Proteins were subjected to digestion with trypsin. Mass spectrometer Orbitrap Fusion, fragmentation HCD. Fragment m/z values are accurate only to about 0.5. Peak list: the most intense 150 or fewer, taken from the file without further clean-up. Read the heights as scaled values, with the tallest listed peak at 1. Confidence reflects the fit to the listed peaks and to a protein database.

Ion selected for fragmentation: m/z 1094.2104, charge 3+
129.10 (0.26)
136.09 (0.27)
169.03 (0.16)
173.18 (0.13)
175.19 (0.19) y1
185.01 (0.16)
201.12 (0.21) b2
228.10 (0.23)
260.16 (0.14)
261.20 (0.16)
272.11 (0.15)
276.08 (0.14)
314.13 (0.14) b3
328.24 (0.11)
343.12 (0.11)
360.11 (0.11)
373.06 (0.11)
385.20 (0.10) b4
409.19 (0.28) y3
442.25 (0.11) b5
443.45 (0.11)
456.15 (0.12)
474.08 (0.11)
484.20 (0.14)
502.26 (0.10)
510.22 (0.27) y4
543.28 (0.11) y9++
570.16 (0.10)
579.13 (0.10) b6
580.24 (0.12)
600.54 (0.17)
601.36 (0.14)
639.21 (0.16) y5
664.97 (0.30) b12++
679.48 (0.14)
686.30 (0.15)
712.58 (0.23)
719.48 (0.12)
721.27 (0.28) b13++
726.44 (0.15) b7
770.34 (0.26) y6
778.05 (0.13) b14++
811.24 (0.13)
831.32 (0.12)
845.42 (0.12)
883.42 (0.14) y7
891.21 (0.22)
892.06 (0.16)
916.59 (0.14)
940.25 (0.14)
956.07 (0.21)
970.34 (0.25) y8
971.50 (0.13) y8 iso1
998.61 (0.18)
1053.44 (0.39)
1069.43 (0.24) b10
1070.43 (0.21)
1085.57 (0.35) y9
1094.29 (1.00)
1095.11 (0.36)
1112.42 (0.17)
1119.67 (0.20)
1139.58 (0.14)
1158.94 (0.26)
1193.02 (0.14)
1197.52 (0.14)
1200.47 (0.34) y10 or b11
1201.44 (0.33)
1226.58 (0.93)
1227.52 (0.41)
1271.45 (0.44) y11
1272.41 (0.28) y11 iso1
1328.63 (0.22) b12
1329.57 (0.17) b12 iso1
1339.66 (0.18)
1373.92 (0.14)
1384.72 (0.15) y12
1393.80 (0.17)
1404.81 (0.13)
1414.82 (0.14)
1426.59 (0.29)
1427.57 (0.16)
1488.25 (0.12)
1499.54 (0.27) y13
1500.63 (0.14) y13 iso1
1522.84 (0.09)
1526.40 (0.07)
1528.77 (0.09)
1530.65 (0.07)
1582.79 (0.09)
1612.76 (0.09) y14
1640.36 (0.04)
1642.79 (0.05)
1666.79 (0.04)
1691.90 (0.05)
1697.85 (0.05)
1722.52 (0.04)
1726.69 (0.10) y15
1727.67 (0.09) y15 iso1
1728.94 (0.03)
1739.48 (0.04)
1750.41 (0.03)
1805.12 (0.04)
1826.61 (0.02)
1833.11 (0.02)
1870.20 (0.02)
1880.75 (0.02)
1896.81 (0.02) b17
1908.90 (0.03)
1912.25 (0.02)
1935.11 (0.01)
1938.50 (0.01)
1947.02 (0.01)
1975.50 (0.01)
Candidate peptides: {"SLIAGHM(+15.99)TEIMQLLNLDLADDSLMETPHR": "85%", "SLIAGHMTEIM(+15.99)QLLNLDLADDSLMETPHR": "15%"}
The fragments leave the site open.
Elemental formula: C139H230N38O47S3
Error: +4.8 ppm
Neutral mass: 3279.609 Da
Order not fixed by the main ion series: S1-L2, T8-I10, M11-Q12, A19-D20, P27-H28